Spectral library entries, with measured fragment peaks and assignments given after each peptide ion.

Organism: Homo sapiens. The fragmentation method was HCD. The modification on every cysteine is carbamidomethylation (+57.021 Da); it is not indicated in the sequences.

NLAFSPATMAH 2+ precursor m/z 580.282
101.072/6%
110.072/14% H immonium
120.081/17% F immonium
129.103/12%
130.087/6%
131.118/38%
136.076/5%
141.103/7%
143.118/13%
147.113/10%
155.118/16%
156.077/21% y(1)
157.134/14% LA-CO internal
173.129/11%
175.119/9%
183.113/21%
185.129/14% LA internal
197.129/6%
200.140/100% a(2)
208.097/8%
211.108/15% b(2)-NH3
216.098/12%
225.124/20%
227.114/18% y(2)
228.135/75% b(2)
240.135/13%
242.150/33%
244.166/5%
252.135/6% PAT-H2O internal
258.145/7%
270.145/8% PAT internal
276.156/6%
281.161/7% b(3)-H2O
282.145/11% b(3)-NH3
299.172/41% b(3)
314.150/6% y(6) 2+
314.171/5%
327.131/5%
329.183/17%
358.156/9% y(3)
389.240/6%
401.186/5% PATM internal
459.202/11% y(4)
472.223/10% PATMA internal
476.273/25%
511.288/7%
514.295/10%
541.243/5%
559.255/5%
589.358/15%
605.342/21%
609.280/5% y(6)-H2O
627.293/41% y(6)
688.314/6%
702.440/13%
706.323/7%
714.325/22% y(7)
830.498/7%
846.483/5%
861.392/20% y(8)
917.531/67%
932.431/29% y(9)
975.528/6%
1028.563/8%
Probability correct: 99%